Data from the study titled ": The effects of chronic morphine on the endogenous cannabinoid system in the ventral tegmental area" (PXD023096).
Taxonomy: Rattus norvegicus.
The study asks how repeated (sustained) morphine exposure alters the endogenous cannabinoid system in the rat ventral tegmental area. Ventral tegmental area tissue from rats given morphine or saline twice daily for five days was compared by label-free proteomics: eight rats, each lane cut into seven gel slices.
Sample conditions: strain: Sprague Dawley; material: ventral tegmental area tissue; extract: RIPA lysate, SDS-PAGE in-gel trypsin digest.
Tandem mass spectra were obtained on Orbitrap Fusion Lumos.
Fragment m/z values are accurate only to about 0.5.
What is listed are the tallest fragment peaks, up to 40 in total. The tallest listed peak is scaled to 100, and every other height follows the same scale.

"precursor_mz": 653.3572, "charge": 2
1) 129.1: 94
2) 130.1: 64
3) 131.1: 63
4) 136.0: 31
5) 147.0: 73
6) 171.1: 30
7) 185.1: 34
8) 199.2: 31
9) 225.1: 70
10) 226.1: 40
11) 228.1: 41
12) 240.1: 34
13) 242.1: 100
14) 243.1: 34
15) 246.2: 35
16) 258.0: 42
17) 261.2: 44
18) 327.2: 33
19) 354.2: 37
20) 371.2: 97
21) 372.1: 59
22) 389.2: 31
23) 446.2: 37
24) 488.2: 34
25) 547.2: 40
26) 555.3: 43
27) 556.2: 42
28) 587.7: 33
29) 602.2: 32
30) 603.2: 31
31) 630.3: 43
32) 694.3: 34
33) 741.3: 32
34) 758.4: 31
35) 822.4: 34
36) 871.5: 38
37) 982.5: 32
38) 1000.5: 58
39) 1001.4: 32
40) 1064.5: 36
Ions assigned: 129.1 [y1-H2O+] | 147.0 [y1+] | 228.1 [y2-H2O+] | 242.1 [b2+] | 246.2 [y2+] | 327.2 [y3-H2O+] | 354.2 [b3-NH3+] | 371.2 [b3+] | 446.2 [y4+] | 547.2 [y5+] | 694.3 [y6+] | 822.4 [y7+] | 1064.5 [y9+]
Peptide call: IQELQM[+15.9949]TTVVK
Confidence: confident
Elemental formula: C56H100N14O19S; Precursor mass error: -0.9 ppm; Cleavages seen: 8 of 10; From protein: Threonine synthase-like 2 (Thnsl2, Q5M7T9); Observed mass: 1304.700 Da